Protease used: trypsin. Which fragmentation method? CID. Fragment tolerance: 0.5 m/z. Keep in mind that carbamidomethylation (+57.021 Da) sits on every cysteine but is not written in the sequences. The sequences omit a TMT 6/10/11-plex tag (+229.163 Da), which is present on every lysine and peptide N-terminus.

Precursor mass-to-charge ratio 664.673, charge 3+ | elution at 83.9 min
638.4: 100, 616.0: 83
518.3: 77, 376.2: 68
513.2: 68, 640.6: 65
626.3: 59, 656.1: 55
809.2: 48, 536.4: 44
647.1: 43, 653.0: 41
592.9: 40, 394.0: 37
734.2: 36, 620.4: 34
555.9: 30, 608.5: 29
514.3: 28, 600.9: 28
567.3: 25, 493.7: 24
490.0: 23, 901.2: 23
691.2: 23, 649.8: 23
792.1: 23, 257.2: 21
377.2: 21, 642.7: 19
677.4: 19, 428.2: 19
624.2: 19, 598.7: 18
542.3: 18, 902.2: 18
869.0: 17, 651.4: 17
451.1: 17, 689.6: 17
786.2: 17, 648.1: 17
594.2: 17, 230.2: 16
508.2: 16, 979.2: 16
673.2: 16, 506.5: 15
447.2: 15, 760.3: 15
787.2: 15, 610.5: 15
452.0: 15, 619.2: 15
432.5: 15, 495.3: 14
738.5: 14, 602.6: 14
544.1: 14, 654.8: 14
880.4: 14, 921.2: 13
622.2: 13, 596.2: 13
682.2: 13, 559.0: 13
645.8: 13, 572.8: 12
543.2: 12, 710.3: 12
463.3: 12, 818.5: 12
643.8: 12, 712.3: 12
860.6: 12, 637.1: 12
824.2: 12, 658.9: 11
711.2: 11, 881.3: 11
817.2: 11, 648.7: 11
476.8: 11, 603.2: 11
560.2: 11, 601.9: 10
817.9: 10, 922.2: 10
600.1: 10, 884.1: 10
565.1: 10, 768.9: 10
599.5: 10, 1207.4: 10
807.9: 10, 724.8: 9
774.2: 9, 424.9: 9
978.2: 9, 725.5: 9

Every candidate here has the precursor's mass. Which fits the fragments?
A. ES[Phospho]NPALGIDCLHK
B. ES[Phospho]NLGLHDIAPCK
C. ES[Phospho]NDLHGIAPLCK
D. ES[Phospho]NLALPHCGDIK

Selected: A, ES[Phospho]NPALGIDCLHK. How many b and y ions match? 18 for A, 7 for B, 9 for C and 7 for D.

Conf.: 99%
Labelled peaks: 376.2 y1+, 377.2 y1+ isotope, 394.0 y4++, 428.2 b2-H3PO4+, 495.3 y2-H2O+, 508.2 b2-H2O+ or y6++, 513.2 y2+, 514.3 y2+ isotope, 536.4 y7++, 542.3 b3-H3PO4+, 592.9 y8++, 622.2 b3-H2O+, 626.3 y3+, 658.9 precursor-H2O+++, 710.3 b5-H3PO4+, 734.2 y11++, 786.2 y4+, 809.2 b12++, 921.2 b6+, 978.2 b7+